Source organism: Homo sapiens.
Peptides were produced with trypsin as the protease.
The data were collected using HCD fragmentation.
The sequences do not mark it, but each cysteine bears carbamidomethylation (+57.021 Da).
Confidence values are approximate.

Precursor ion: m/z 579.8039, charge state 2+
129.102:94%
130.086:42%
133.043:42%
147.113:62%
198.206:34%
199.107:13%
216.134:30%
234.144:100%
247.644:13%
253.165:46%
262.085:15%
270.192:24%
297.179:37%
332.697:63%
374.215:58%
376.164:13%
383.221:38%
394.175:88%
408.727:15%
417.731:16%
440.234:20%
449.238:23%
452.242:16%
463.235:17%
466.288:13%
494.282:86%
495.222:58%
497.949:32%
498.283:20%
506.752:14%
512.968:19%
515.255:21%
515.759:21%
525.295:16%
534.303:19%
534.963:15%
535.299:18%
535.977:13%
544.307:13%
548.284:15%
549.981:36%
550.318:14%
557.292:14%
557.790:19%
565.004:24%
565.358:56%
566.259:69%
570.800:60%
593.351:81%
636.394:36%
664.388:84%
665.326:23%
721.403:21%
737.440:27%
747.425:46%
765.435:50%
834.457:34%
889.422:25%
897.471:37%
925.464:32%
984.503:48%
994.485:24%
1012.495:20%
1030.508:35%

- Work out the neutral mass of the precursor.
  Neutral mass = 2 × (m/z − 1.00728) = 1157.593 Da.

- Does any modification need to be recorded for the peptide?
  No modifications to list.

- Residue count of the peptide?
  The peptide has 10 residues.

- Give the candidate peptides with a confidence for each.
  IRSHVATCSK [99%]

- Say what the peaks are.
  147.113 [y1], 234.144 [y2], 394.175 [y3], 495.222 [y4], 566.259 [y5], 665.326 [y6], 889.422 [y8], 270.192 [b2], 494.282 [b4], 593.351 [b5], 297.179 [b5^2], 664.388 [b6], 332.697 [b6^2], 765.435 [b7], 383.221 [b7^2], 925.464 [b8], 463.235 [b8^2], 1012.495 [b9], 506.752 [b9^2], 129.102 [y1-H2O], 130.086 [y1-NH3], 216.134 [y2-H2O], 376.164 [y3-H2O], 253.165 [b2-NH3], 747.425 [b7-H2O], 374.215 [b7-H2O^2], 994.485 [b9-H2O], 466.288 [a4], 565.358 [a5], 636.394 [a6], 737.440 [a7], 897.471 [a8], 984.503 [a9], 570.800 [p-H2O^2], 262.085 [internal-TC], 133.043 [immonium C(cam)]